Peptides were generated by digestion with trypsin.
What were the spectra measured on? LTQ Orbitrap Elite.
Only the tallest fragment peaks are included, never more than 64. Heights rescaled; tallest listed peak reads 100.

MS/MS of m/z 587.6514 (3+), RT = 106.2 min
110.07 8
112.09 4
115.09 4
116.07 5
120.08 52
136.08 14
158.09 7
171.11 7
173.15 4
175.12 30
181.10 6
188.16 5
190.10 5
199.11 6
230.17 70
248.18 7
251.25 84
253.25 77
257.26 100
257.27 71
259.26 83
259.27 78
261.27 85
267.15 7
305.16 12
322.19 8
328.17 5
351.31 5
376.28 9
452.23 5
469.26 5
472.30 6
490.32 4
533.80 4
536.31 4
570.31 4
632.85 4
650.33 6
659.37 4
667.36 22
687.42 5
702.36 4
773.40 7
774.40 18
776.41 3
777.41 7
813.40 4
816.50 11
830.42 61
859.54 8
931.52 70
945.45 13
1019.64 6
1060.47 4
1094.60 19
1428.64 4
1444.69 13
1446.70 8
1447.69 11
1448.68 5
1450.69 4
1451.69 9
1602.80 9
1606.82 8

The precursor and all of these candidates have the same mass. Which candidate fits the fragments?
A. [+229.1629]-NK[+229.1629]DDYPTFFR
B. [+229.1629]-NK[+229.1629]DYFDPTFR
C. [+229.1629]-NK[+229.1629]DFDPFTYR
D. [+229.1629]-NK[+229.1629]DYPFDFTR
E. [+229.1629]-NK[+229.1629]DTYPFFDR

A, peptide [+229.1629]-NK[+229.1629]DDYPTFFR.

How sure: near certain, 99%
Peak assignments: 175.12 y1, 322.19 y2, 469.26 y3, 570.31 y4, 667.36 y5, 830.42 y6, 945.45 y7, 1060.47 y8, 816.50 b3, 931.52 b4, 158.09 y1-NH3, 305.16 y2-NH3, 452.23 y3-NH3, 650.33 y5-NH3, 813.40 y6-NH3, 112.09 immonium R-NH3, 120.08 immonium F, 136.08 immonium Y, 230.17 whole tag